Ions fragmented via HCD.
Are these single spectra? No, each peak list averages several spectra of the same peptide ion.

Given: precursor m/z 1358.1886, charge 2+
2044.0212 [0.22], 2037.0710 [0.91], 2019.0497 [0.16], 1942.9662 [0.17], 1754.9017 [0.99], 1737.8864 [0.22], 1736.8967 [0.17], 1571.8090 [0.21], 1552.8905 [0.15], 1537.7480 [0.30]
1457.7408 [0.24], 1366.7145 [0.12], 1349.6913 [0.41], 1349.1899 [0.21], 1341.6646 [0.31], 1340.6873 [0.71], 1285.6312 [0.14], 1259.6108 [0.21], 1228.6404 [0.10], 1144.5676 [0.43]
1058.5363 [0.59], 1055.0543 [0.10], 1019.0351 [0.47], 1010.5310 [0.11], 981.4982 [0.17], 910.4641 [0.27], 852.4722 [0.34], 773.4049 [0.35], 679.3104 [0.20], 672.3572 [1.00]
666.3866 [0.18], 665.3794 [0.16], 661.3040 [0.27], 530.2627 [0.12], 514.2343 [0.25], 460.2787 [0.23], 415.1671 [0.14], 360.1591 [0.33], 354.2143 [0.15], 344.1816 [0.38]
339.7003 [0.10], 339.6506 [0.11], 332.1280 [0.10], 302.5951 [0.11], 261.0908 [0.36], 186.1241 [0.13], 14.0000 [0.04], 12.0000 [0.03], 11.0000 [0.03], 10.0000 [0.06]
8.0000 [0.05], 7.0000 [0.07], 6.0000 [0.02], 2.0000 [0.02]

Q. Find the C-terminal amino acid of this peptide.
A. Lysine, written K.

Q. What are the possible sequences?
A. MEVFTAPGKPTVVVDYAHTPDALEK
ID confidence: 99%
Other candidates: none in contention

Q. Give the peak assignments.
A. 186.1241 [internal GK], 261.0908 [b2], 354.2143 [internal APGK], 360.1591 [b3], 460.2787 [y4], 661.3040 [b6-H2O], 672.3572 [y6], 679.3104 [b6], 773.4049 [y7], 910.4641 [y8], 981.4982 [y9], 1010.5310 [y19-NH3++], 1019.0351 [y19++], 1058.5363 [b10], 1144.5676 [y10], 1340.6873 [b13-NH3], 1349.1899 [parent-H2O++], 1349.6913 [parent-NH3++], 1457.7408 [y13], 1571.8090 [b15], 1736.8967 [y16-H2O], 1737.8864 [y16-NH3], 1754.9017 [y16], 1942.9662 [b18], 2019.0497 [y19-H2O], 2037.0710 [y19], 2044.0212 [b19]

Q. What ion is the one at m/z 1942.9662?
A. m/z 1942.9662 is labelled b18, which refers to the first 18 residues (MEVFTAPGKPTVVVDYAH), charge 1+.

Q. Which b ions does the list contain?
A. b2, b3, b6, b10, b15, b18 and b19.